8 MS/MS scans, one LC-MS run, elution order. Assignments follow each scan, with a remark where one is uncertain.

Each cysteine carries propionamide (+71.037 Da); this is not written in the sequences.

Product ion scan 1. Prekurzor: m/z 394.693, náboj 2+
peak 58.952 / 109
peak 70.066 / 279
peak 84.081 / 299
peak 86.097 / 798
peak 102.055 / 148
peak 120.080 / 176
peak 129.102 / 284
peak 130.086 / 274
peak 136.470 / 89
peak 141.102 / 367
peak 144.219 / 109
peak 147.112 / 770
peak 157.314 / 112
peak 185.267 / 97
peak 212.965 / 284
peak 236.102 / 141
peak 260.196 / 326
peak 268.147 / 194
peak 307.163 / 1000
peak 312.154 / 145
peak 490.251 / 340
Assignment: not identified

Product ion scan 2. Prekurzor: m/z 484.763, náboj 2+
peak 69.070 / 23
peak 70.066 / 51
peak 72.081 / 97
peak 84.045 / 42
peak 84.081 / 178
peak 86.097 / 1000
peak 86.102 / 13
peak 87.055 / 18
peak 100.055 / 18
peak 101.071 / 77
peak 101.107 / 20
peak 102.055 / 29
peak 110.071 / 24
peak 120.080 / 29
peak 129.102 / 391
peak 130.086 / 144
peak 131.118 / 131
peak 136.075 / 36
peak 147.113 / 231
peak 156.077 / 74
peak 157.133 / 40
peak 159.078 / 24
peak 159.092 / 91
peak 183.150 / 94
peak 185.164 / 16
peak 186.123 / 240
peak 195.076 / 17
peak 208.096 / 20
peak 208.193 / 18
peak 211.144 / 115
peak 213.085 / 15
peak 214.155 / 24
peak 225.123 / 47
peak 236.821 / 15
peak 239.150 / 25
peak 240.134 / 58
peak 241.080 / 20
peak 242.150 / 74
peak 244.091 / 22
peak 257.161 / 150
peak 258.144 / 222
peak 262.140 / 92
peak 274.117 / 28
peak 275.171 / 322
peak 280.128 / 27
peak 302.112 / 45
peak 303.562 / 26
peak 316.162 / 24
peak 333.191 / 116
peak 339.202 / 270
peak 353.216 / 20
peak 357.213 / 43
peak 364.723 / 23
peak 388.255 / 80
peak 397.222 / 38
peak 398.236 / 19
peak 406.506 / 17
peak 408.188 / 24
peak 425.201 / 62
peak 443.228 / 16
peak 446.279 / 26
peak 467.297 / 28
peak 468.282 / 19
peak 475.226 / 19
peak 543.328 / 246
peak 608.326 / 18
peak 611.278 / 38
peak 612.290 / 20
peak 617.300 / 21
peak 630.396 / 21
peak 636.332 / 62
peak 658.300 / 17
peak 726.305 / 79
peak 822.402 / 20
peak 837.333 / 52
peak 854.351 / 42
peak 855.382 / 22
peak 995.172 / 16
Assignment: (-17.03)-QEGKPLWK
Est. probability: 0.65
Other possibilities: other - 0.35
Fragment matches:
70.066	immonium P
84.045	a1
84.081	immonium K-NH3
86.097	immonium L/I
101.071	immonium Q
101.107	immonium K
102.055	immonium E
129.102	y1-H2O
130.086	y1-NH3
147.113	y1
159.092	immonium W
213.085	a2
241.080	b2
316.162	y2-NH3
333.191	y2
364.723	y6 2+
397.222	internal PLW
408.188	b4-H2O
446.279	y3
543.328	y4
636.332	b6
822.402	b7

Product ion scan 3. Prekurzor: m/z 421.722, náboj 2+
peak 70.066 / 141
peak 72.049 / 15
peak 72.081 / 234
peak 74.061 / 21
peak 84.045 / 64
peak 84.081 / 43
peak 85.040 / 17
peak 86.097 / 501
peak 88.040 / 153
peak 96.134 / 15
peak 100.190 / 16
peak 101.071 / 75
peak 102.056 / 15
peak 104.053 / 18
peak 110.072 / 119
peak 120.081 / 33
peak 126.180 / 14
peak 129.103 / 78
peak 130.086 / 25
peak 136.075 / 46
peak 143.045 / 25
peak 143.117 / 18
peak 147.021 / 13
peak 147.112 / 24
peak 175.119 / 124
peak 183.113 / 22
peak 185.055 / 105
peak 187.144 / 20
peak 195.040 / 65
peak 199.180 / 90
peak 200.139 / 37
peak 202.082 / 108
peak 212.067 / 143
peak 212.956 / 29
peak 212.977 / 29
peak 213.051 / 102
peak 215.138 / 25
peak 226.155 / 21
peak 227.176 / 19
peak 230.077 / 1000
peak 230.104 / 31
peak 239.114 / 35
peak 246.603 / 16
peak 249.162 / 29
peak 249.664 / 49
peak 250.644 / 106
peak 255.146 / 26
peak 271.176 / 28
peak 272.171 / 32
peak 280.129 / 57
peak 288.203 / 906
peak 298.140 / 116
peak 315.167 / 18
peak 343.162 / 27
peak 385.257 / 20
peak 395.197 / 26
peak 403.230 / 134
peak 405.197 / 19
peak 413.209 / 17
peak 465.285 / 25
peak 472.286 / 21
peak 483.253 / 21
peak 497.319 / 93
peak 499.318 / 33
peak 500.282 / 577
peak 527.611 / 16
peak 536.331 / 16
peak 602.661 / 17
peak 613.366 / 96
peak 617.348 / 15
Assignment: unassigned

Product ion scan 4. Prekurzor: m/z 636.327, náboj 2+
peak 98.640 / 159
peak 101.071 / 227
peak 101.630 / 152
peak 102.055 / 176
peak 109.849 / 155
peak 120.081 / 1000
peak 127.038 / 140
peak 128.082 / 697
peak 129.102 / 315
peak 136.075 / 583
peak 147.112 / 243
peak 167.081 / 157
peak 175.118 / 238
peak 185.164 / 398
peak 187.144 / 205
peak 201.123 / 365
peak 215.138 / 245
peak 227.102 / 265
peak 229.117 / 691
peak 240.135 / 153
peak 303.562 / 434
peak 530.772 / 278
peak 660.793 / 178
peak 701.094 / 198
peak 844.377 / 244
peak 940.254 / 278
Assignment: unidentified

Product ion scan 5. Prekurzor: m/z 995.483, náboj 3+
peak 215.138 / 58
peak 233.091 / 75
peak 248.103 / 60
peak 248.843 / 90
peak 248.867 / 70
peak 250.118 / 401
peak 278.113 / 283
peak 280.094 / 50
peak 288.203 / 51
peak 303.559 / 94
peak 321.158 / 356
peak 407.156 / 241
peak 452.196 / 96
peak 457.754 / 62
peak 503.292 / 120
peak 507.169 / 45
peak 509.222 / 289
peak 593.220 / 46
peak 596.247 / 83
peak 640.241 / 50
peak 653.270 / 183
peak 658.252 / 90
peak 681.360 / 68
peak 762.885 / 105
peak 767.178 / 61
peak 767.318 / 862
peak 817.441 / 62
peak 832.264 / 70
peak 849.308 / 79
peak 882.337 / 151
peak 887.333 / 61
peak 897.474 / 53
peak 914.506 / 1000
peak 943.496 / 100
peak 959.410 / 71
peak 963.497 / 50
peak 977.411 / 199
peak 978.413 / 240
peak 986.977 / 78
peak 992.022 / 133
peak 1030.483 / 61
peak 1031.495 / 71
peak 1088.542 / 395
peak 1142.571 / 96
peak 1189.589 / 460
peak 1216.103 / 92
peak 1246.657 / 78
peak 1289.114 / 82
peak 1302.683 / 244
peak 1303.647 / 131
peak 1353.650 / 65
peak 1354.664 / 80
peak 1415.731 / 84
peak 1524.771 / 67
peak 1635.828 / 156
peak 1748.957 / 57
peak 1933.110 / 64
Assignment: NYEFM(+15.99)WNPHLGYILTCPSNLGTGLR via the M+1 peak
Est. probability: 0.90
Calculated monoisotopic mass: 2982.4157 Da
Fragment matches:
215.138	internal LT
250.118	a2
278.113	b2
288.203	y2
407.156	b3
457.754	y9 2+
503.292	y5
817.441	y8
887.333	b6
897.474	y9-NH3
914.506	y9
943.496	y17 2+
992.022	y18 2+
1088.542	y10
1189.589	y11
1289.114	y22 2+
1302.683	y12
1353.650	y23 2+
1635.828	y15
1748.957	y16

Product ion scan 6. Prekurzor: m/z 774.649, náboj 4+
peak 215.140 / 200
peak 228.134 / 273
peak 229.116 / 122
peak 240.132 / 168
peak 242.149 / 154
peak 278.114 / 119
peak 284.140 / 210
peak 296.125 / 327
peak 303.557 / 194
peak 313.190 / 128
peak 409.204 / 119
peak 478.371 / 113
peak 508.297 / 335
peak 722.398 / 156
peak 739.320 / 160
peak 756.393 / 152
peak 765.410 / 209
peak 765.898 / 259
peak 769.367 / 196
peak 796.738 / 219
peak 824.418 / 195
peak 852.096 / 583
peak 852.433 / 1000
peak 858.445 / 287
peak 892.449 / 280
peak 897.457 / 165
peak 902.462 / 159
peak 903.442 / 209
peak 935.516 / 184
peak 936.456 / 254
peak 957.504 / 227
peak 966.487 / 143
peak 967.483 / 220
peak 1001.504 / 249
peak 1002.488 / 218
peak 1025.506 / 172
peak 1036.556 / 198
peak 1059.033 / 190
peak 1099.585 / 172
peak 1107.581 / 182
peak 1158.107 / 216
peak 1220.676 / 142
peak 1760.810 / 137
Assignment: no reliable match

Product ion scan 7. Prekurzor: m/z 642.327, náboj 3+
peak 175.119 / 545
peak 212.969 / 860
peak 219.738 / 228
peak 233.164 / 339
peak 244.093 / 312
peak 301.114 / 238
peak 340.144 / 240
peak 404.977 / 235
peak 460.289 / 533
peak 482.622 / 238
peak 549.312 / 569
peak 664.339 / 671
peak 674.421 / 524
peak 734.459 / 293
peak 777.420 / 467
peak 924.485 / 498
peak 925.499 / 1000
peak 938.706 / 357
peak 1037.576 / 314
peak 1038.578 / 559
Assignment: no confident match

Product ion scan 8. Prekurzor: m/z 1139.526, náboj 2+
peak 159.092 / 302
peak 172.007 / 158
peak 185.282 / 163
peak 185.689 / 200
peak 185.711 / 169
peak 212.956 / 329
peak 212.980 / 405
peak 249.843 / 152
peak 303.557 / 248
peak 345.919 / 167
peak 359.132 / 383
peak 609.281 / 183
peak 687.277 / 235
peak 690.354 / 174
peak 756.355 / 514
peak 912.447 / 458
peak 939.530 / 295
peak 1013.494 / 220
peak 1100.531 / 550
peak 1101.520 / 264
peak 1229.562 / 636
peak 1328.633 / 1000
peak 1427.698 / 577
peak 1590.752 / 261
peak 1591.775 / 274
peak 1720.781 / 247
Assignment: unknown

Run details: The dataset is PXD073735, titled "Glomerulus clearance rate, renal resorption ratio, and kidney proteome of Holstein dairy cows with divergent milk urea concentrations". The material is from Bos taurus. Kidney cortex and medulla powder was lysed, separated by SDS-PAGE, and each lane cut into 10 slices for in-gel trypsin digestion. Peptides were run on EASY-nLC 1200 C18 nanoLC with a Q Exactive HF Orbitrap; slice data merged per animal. Conditions of this sample: strain: German Holstein; material: kidney cortex and medulla; medium: total mixed ration, 15% crude protein. Proteins were cut into peptides with trypsin. Data acquired on Q Exactive HF.